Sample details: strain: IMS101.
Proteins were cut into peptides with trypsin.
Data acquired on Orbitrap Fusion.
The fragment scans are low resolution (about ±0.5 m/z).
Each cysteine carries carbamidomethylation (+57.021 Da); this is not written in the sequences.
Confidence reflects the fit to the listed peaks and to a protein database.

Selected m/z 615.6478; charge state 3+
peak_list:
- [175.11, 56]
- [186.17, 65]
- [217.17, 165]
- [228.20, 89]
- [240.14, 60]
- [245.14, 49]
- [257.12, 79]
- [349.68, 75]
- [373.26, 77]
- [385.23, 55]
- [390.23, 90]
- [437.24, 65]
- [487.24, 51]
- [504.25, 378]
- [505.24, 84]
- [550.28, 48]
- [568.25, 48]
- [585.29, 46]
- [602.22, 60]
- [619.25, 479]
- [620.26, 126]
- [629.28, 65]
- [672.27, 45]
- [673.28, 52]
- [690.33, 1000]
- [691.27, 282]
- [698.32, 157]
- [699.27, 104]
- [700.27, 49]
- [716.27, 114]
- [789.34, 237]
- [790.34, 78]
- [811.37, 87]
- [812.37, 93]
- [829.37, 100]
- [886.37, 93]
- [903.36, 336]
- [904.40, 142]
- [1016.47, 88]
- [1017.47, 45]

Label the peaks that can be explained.
175.11: y1 +R
390.23: y4 +SGA
504.25: y5 +N
619.25: y6 +D
690.33: y7 +A
789.34: y8 +V
903.36: y9 +N
1016.47: y10 +L
245.14: b2 +MI
629.28: b5 +QQQ
716.27: b6 +S
829.37: b7 +L
228.20: y2-H2O
487.24: y5-NH3
602.22: y6-NH3
672.27: y7-H2O
886.37: y9-NH3
698.32: b6-H2O
811.37: b7-H2O
812.37: b7-NH3
217.17: a2
505.24: y5 iso1
620.26: y6 iso1
691.27: y7 iso1
790.34: y8 iso1
904.40: y9 iso1
1017.47: y10 iso1

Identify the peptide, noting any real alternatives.
MIQQQSLLNVADNSGAR
Certainty: confident